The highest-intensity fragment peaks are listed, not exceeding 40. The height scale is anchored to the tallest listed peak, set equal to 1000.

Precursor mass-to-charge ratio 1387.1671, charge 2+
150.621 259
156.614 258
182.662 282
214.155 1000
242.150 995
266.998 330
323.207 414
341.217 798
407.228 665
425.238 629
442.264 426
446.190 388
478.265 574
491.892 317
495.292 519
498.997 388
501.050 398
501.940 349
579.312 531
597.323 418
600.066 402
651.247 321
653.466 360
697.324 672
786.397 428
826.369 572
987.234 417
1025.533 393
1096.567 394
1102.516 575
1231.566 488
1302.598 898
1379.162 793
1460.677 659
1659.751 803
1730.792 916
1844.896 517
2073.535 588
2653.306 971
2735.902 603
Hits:
1. QIVTATGDGSIAAQSAAEYIEHLNDQA 90%
Mods: none | Molecular formula: C117H185N33O45 | Mass error: -0.2 ppm | Intensity explained: 55% | Protein match: Thioredoxin reductase (trxB, P66010) | Location: 285-311 | Observed mass: 2772.320 Da | Residues the ladder does not order: Q1-I2, A5-D8, G9-I11, A13-Q14, S15-A16, Y19-I20, H22-A27
Fragment matches: 697.324 is y6, 826.369 is y7, 1102.516 is y9, 1231.566 is y10, 1302.598 is y11, 1460.677 is y13, 1659.751 is y15, 1730.792 is y16, 242.150 is b2, 341.217 is b3, 442.264 is b4, 786.397 is b8, 323.207 is b3-H2O, 425.238 is b4-NH3, 495.292 is b5-H2O, 597.323 is b6-NH3, 1025.533 is b11-H2O, 1096.567 is b12-H2O, 214.155 is a2

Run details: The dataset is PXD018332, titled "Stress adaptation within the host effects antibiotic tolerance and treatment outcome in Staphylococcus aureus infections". The sample was taken from Staphylococcus aureus. Conditions of this sample: extract: insoluble protein fraction, trypsin digest. Digestion was done with trypsin. Recorded on Q Exactive.